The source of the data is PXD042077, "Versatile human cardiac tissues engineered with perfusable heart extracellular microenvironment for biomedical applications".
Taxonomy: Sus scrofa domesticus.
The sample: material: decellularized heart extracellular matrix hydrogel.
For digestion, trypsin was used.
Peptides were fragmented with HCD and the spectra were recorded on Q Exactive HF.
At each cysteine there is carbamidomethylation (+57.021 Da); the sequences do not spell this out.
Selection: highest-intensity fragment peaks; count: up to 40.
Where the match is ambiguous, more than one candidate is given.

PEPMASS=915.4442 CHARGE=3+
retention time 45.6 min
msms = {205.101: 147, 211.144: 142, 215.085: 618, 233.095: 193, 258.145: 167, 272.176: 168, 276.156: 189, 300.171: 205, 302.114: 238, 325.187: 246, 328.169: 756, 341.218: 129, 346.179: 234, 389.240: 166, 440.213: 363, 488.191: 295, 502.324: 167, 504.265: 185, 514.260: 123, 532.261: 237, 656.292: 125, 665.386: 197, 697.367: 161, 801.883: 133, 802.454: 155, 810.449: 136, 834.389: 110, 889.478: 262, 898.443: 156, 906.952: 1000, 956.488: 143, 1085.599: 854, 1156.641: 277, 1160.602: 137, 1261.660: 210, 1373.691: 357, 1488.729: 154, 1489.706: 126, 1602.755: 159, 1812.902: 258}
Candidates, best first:
- MTLWWDVPLNDGCAPVSHYLIEK: 99%
PTMs: only the fixed ones; Chemical formula: C126H186N30O35S2; Precursor mass error: -1.1 ppm; Matched intensity: 89%; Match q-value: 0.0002; Neutral mass: 2743.311 Da; Order taken from the database: M1-T2, W5-D6, P8-L9, G12-C13, P15-V16, E22-K23
Marked peaks: 906.952: y16++; 1085.599: y9+; 328.169: b3-H2O+; 215.085: b2-H2O+; 440.213: PLND internal; 1373.691: y12+; 488.191: WWD internal; 1156.641: y10+; 889.478: y7+; 1812.902: y16+; 325.187: PLN internal; 302.114: WD internal; 532.261: b4+; 346.179: b3+; 300.171: LW internal; 665.386: y5+; 233.095: b2+; 276.156: y2+; 504.265: a4+; 272.176: LW-CO internal; 502.324: y4+; 258.145: y2-H2O+; 389.240: y3+; 697.367: PVSHYL internal; 1602.755: y14+; 898.443: y16-NH3++; 802.454: y6+; 1488.729: y13+; 205.101: a2+; 956.488: y17++; 211.144: PL internal; 801.883: y14++